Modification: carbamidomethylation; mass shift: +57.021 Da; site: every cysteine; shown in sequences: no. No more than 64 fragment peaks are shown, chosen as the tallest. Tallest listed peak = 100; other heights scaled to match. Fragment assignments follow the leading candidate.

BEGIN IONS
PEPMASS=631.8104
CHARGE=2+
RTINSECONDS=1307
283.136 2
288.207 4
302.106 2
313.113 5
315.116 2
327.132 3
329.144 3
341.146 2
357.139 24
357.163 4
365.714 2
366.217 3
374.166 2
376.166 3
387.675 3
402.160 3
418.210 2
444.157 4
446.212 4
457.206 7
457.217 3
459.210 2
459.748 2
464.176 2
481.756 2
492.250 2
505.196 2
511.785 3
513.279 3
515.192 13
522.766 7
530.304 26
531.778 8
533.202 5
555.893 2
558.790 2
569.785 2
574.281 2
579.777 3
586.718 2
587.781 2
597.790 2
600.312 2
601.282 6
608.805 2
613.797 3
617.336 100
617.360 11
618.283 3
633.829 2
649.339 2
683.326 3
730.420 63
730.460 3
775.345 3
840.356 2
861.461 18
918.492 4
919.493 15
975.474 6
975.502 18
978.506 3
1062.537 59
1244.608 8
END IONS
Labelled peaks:
288.207: y(2)
530.304: y(4)
617.336: y(5)
730.420: y(6)
365.714: y(6)^2
861.461: y(7)
918.492: y(8)
459.748: y(8)^2
975.502: y(9)
1062.537: y(10)
531.778: y(10)^2
402.160: b(5)
533.202: b(6)
513.279: y(4)-NH3
600.312: y(5)-NH3
522.766: y(10)-H2O^2
587.781: y(11)-NH3^2
327.132: b(4)-H2O
515.192: b(6)-H2O
374.166: a(5)
Assignment: AESGGMISNQLR
Confidence: firm
Molecular formula: C50H87N17O19S
Monoisotopic mass: 1261.6085 Da
Error: -1.8 ppm
Bonds covered: 8 of 11
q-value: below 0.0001
Protein's organism: Brucella abortus
Precursor neutral mass: 1261.606 Da

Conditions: The biological material was derived from Brucella abortus. Recorded for this sample: material: cell lysate; extract: Strep-tag affinity pull-down of MpcA (MagStrep XT beads). Enzyme used for proteolysis: trypsin. Data were collected on timsTOF Pro.